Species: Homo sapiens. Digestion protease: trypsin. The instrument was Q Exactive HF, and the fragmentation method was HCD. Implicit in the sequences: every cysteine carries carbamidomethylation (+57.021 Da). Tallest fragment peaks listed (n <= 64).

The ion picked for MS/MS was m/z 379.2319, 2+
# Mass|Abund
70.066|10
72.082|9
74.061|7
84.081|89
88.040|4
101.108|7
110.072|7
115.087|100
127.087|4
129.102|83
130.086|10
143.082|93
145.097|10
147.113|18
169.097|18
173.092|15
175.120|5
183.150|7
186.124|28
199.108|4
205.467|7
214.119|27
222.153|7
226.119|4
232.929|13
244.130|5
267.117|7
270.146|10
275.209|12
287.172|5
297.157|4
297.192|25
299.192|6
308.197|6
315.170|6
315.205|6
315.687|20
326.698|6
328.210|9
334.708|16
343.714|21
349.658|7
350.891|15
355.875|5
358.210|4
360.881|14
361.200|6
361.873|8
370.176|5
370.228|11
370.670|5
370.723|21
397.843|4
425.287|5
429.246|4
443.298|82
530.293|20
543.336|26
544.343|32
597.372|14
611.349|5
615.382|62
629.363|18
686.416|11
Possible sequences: {"AAATPAKK": "99%"}
Modifications: none; Chemical formula: C33H60N10O10; Monoisotopic mass: 756.4494 Da; Error: -0.2 ppm; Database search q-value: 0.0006; Source protein: Nucleolin (NCL, P19338); Location: 89-96; Species: Homo sapiens; Observed mass: 756.449 Da
Peak labels: [(147.113, "y1"), (275.209, "y2"), (443.298, "y4"), (222.153, "y4^2"), (544.343, "y5"), (615.382, "y6"), (308.197, "y6^2"), (686.416, "y7"), (343.714, "y7^2"), (143.082, "b2"), (214.119, "b3"), (315.170, "b4"), (611.349, "b7"), (129.102, "y1-18"), (130.086, "y1-17"), (425.287, "y4-18"), (597.372, "y6-18"), (299.192, "y6-18^2"), (334.708, "y7-18^2"), (297.157, "b4-18"), (115.087, "a2"), (186.124, "a3"), (287.172, "a4"), (370.228, "prec-18^2"), (370.723, "prec-17^2"), (145.097, "AT-28 internal"), (169.097, "PA internal"), (173.092, "AT internal"), (199.108, "TP internal"), (226.119, "AAT-18 internal"), (244.130, "AAT internal"), (270.146, "ATP internal"), (297.192, "PAK internal"), (70.066, "imm P"), (74.061, "imm T"), (84.081, "imm K-17"), (101.108, "imm K")]